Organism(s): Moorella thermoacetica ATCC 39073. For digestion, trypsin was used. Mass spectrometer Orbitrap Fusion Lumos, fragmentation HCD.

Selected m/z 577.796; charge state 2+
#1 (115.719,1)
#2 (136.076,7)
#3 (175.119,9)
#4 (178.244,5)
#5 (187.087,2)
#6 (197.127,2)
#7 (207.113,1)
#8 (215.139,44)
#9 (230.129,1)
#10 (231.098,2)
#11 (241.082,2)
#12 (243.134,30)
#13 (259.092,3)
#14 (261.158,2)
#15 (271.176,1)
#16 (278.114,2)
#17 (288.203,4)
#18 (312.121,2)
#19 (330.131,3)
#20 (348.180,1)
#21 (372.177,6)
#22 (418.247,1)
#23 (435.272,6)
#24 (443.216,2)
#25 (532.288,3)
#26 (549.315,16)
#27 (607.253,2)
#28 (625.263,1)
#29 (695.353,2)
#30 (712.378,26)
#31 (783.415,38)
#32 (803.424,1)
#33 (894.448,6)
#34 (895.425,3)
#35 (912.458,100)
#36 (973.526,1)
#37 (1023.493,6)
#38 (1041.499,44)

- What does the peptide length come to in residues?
  Number of residues: 9.

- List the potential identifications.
  IEEAYNFIR 0.99

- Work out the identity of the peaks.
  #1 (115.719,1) unknown
#2 (136.076,7) Imm-Y
#3 (175.119,9) y1
#4 (178.244,5) unknown
#5 (187.087,2) unknown
#6 (197.127,2) unknown
#7 (207.113,1) unknown
#8 (215.139,44) a2
#9 (230.129,1) unknown
#10 (231.098,2) EE-CO internal
#11 (241.082,2) EE-H2O internal
#12 (243.134,30) b2
#13 (259.092,3) EE internal
#14 (261.158,2) FI internal
#15 (271.176,1) y2-NH3
#16 (278.114,2) YN internal
#17 (288.203,4) y2
#18 (312.121,2) EEA-H2O internal
#19 (330.131,3) EEA internal
#20 (348.180,1) y5-NH3++
#21 (372.177,6) b3
#22 (418.247,1) y3-NH3
#23 (435.272,6) y3
#24 (443.216,2) b4
#25 (532.288,3) y4-NH3
#26 (549.315,16) y4
#27 (607.253,2) unknown
#28 (625.263,1) unknown
#29 (695.353,2) y5-NH3
#30 (712.378,26) y5
#31 (783.415,38) y6
#32 (803.424,1) unknown
#33 (894.448,6) y7-H2O
#34 (895.425,3) y7-NH3
#35 (912.458,100) y7
#36 (973.526,1) unknown
#37 (1023.493,6) y8-H2O
#38 (1041.499,44) y8

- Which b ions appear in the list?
  b2, b3 and b4.

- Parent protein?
  Small ribosomal subunit protein uS2 (rpsB, Q2RJP3), residues 50 to 58; number of other genes with the same peptide: 1.